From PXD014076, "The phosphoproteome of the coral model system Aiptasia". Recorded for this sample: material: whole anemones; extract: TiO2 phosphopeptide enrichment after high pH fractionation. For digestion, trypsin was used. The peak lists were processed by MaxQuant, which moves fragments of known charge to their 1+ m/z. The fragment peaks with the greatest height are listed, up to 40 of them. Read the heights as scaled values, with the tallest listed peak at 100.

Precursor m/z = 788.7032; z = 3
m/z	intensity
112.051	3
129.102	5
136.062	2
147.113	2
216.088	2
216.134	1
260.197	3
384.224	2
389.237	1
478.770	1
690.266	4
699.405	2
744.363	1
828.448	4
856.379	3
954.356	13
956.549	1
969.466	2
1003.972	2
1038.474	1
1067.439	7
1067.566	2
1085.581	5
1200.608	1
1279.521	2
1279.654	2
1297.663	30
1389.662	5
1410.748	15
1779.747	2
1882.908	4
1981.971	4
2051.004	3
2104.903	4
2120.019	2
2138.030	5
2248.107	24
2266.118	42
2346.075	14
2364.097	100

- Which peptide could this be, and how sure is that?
  KSS[+79.9663]VNENDLPDEKENPVELK
Probability correct: 90%
Alternatives: KS[+79.9663]SVNENDLPDEKENPVELK [10%]

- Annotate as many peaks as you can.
  147.113 -> y1; 260.197 -> y2; 389.237 -> y3; 699.405 -> y6; 828.448 -> y7; 956.549 -> y8; 478.770 -> y8++; 1085.581 -> y9; 1200.608 -> y10; 1297.663 -> y11; 1410.748 -> y12; 1882.908 -> y16; 1981.971 -> y17; 216.134 -> b2; 954.356 -> b8; 1067.439 -> b9; 1279.521 -> b11; 1779.747 -> b15; 2104.903 -> b18; 129.102 -> y1-H2O; 1067.566 -> y9-H2O; 1279.654 -> y11-H2O; 2051.004 -> y18-H3PO4; 2138.030 -> y19-H3PO4; 384.224 -> b4-H3PO4; 856.379 -> b8-H3PO4; 969.466 -> b9-H3PO4; 1003.972 -> b18-H3PO4++; 2120.019 -> b19-H3PO4; 2364.097 -> parent

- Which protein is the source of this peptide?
  SEC7 domain-containing protein (A0A913X1W0), residues 355 to 374.

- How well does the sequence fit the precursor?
  The error is -0.7 ppm relative to the theoretical m/z of 788.7037.

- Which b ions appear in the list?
  b2, b8, b9, b11, b15 and b18.